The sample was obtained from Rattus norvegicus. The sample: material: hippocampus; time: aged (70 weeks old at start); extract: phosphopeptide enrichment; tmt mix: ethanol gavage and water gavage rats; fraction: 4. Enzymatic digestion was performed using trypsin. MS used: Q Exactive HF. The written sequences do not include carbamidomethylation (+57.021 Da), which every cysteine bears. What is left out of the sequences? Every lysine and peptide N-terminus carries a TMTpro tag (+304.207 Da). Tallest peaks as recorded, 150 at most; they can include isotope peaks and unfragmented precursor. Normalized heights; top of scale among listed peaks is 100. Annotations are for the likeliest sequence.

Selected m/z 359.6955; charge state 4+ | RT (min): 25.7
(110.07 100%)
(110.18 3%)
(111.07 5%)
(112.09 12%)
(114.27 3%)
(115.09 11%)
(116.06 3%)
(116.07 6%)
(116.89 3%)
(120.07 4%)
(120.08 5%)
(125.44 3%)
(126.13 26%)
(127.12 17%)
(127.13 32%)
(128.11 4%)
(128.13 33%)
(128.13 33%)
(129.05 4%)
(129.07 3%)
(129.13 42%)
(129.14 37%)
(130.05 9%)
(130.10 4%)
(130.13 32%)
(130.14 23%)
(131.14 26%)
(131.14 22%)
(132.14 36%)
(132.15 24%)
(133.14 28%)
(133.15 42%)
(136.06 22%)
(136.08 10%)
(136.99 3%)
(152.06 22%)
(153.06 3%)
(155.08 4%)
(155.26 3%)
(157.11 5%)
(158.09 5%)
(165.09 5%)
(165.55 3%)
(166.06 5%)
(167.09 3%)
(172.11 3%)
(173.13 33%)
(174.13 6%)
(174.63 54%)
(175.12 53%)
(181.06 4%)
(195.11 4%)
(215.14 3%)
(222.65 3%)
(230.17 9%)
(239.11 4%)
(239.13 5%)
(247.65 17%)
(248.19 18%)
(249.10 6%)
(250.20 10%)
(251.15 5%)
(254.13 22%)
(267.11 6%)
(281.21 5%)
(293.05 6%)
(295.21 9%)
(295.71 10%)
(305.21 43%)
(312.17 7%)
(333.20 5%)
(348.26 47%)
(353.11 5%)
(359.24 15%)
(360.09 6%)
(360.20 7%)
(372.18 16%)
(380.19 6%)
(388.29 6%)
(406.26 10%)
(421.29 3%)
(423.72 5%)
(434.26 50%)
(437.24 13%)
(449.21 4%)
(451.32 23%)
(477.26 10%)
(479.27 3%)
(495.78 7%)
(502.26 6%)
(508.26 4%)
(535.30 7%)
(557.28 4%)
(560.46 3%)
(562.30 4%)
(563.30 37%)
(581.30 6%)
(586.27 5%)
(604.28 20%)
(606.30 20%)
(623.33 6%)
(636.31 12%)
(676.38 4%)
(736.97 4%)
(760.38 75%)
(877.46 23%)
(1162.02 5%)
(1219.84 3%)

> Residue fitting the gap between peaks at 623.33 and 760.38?
Observed 137.05, residue mass 137.06, matched to histidine (H).

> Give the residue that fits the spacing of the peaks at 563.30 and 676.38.
The separation is 113.08, consistent with leucine or isoleucine (L/I) at residue mass 113.08.

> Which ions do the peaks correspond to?
175.12: y1
247.65: y3++
623.33: y4
312.17: y4++
760.38: y5
254.13: y5+++
437.24: y6++
434.26: b1
563.30: b2
676.38: b3
157.11: y1-H2O
158.09: y1-NH3
477.26: y3-NH3
606.30: y4-NH3
372.18: y5-NH3++
406.26: a1
535.30: a2
239.11: HE-CO internal
249.10: HE-H2O internal
251.15: IH internal
267.11: HE internal
380.19: EIH internal
449.21: EYR internal
586.27: HEYR internal
110.07: imm H
112.09: imm R-NH3
136.08: imm Y
305.21: cleaved tag
126.13: reporter ion
127.12: reporter ion
127.13: reporter ion
128.13: reporter ion
128.13: reporter ion
129.13: reporter ion
129.14: reporter ion
130.13: reporter ion
130.14: reporter ion
131.14: reporter ion
131.14: reporter ion
132.14: reporter ion
132.15: reporter ion
133.14: reporter ion
133.15: reporter ion
111.07: imm H isotope

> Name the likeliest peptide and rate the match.
EEIHEYRR
How sure: high

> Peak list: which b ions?
b1, b2 and b3.